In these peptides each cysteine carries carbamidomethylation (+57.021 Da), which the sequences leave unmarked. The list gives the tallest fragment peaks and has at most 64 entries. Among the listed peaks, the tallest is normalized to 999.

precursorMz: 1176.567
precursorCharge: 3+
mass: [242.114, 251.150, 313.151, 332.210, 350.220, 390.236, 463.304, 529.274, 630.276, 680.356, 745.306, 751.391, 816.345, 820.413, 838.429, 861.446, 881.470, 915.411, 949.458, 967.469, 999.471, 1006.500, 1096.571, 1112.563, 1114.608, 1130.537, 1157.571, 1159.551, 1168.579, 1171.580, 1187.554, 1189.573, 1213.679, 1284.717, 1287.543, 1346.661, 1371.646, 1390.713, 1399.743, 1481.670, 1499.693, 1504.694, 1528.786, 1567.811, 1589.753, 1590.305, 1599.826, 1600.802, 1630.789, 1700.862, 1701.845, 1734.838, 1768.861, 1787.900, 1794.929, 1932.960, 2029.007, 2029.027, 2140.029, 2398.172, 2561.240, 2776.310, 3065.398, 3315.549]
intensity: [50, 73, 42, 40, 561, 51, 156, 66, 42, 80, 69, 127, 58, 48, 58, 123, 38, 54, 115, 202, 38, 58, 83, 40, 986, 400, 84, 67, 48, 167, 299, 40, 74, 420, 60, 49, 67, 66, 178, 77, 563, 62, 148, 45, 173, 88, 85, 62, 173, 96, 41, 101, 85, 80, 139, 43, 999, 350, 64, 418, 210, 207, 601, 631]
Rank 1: LVHLGCASEYGPSQPGSSTAEDAVPRPGGPYGVSK - 99%
Calculated monoisotopic mass: 3526.6787 Da; Explained intensity: 78%; Bond coverage: 22 of 34; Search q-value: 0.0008; Source protein: dTDP-6-deoxy-L-talose 4-dehydrogenase (NAD(P)(+)) (tal1, A0ABY3YZP2); Residues the ladder does not order: L1-V2, P12-S13, P15-S17, P25-R26, P27-Y31, G32-K35
Assigned peaks: 242.114 internal GPS, 251.150 internal HL, 313.151 internal PSQ, 332.210 b3-H2O, 350.220 b3, 390.236 y4, 463.304 b4, 680.356 b6, 751.391 b7, 820.413 b8-H2O, 838.429 b8, 861.446 y9, 949.458 b9-H2O, 967.469 b9, 1006.500 y21-NH3^2, 1114.608 y11, 1130.537 b10, 1187.554 b11, 1213.679 y12, 1284.717 y13, 1371.646 b13, 1399.743 y14, 1481.670 b14-H2O, 1499.693 b14, 1504.694 y30^2, 1528.786 y15, 1589.753 y32^2, 1599.826 y16, 1700.862 y17, 1787.900 y18, 2029.007 y21, 2140.029 y22-NH3, 2398.172 y25, 2561.240 y26, 3065.398 y31, 3315.549 y33

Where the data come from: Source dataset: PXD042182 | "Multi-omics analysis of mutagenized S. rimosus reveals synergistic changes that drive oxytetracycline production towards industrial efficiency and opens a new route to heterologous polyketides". Sample species: Streptomyces rimosus subsp. rimosus. The sample: material: cells. The proteins were cleaved with trypsin. The instrument was Q Exactive HF. Peaks come from MaxQuant's processed lists, in which most multiply charged fragments are given as 1+.